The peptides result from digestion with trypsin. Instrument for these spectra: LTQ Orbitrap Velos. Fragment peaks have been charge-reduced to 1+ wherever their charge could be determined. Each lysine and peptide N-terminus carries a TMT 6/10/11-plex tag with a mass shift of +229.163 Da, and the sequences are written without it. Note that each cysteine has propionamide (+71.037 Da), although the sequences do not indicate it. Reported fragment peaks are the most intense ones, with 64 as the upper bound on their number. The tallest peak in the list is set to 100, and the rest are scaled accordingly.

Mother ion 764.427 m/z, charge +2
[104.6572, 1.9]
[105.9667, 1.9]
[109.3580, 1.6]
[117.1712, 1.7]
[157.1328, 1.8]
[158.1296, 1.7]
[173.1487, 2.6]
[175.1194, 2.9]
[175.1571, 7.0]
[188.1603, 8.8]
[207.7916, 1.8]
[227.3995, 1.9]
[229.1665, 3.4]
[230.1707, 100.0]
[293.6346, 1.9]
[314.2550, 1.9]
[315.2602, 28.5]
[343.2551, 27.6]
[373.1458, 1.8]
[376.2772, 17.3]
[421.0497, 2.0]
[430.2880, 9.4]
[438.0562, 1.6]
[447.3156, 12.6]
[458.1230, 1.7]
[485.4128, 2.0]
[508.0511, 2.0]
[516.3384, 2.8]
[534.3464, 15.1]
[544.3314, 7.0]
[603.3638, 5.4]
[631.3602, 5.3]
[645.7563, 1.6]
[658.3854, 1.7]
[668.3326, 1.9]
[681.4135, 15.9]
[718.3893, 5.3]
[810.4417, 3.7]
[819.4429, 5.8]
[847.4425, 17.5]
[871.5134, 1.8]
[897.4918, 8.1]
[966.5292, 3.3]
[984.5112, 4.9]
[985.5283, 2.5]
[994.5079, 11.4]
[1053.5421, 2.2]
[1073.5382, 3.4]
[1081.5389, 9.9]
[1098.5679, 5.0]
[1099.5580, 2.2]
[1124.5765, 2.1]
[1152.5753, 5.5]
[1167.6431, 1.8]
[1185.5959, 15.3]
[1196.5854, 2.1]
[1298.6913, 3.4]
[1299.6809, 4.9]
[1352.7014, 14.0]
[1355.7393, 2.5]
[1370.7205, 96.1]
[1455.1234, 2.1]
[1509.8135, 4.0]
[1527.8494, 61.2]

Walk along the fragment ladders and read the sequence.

The precursor is at m/z 764.427, its charge is 2+, and its neutral mass is 1526.839 Da.

y series, reading in from the C-terminus, initial value water plus a proton (19.018):
y1 376.2772: +357.2594 = K(+229.16)
y2 447.3156: +71.0384 = A
y3 534.3464: +87.0308 = S
y4 681.4135: +147.0671 = F
y6 897.4918: +216.0783 = a gap consistent with D + T, or E + S
y7 984.5112: +87.0194 = S
y8 1098.5679: +114.0567 = N
y9 1185.5959: +87.0280 = S
Remainder from the last y ion to MH+: 342.25 = L/I with the terminal +229.16

The b-ion series, read from the N-terminus, with a start of 1.007 (one proton):
b1 343.2551: +342.2478 = L/I with the terminal +229.16
b2 430.2880: +87.0329 = S
b3 544.3314: +114.0434 = N
b4 631.3602: +87.0288 = S
b5 718.3893: +87.0291 = S
b6 847.4425: +129.0532 = E
b7 994.5079: +147.0654 = F
b8 1081.5389: +87.0310 = S
b9 1152.5753: +71.0364 = A
Step from the last b ion to MH+ less water: 357.26 = K(+229.16)

The spectrum is assigned to ISNSSEFSAK, calculated mass 1526.835 Da. Telling L from I takes more than these masses.

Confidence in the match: 0.99
Fragment annotation: [(230.1707, "whole tag"), (1527.8494, "prec"), (315.2602, "a1"), (343.2551, "b1"), (847.4425, "b6"), (376.2772, "y1"), (681.4135, "y4"), (1185.5959, "y9"), (534.3464, "y3"), (447.3156, "y2"), (994.5079, "b7"), (1081.5389, "b8"), (430.2880, "b2"), (897.4918, "y6"), (544.3314, "b3"), (819.4429, "a6"), (1152.5753, "b9"), (603.3638, "a4"), (718.3893, "b5"), (631.3602, "b4"), (1098.5679, "y8"), (984.5112, "y7"), (516.3384, "a3"), (1053.5421, "a8"), (1124.5765, "a9")]